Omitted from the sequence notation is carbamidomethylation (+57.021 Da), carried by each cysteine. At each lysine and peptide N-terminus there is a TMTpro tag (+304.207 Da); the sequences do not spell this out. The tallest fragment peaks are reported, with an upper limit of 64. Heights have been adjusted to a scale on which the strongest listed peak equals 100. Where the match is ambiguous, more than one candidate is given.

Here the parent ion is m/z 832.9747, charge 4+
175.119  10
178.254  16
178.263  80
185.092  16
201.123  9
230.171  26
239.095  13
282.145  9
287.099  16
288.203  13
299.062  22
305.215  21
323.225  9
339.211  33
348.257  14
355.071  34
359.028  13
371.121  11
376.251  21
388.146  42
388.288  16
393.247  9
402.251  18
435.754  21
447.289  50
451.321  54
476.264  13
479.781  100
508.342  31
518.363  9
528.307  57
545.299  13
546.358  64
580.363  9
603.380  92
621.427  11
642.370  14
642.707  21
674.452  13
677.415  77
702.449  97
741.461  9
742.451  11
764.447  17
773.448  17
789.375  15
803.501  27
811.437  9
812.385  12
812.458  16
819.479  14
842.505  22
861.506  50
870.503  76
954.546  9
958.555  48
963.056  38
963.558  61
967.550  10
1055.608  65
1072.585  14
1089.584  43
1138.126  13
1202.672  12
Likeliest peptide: AAVGVTGNDITTPPNKEPPPSPEK
Match confidence: 99%
Formula: C129[13C]21H245N31[15N]6O46
Theoretical neutral mass: 3327.8496 Da
Error: +6.0 ppm
Bond coverage: 16 of 23
Peak labels:
479.781 → y6²⁺
702.449 → b5
603.380 → b4
677.415 → y3
870.503 → int. PPNKE
1055.608 → y7
546.358 → b3
963.558 → y12²⁺ iso1
528.307 → y7²⁺
451.321 → y1
447.289 → b2
861.506 → y5
958.555 → y6
1089.584 → b9
388.146 → int. TGND
963.056 → y12²⁺
339.211 → y3²⁺
803.501 → b6
842.505 → b7-H2O
305.215 → tag ion
376.251 → b1
642.707 → y12³⁺ iso1
773.448 → int. PNKE
764.447 → y4
185.092 → int. PS
287.099 → int. GND
642.370 → y12³⁺
348.257 → a1
674.452 → a5
1202.672 → b10
967.550 → int. PPNKEP
954.546 → y12-NH3²⁺
201.123 → int. VT
741.461 → int. PPNK
282.145 → int. PPS
580.363 → y2
518.363 → a3

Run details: Organism of origin: Mus musculus. Proteolysis was carried out with trypsin. The instrument in this experiment was Orbitrap Fusion Lumos; ions were fragmented by HCD.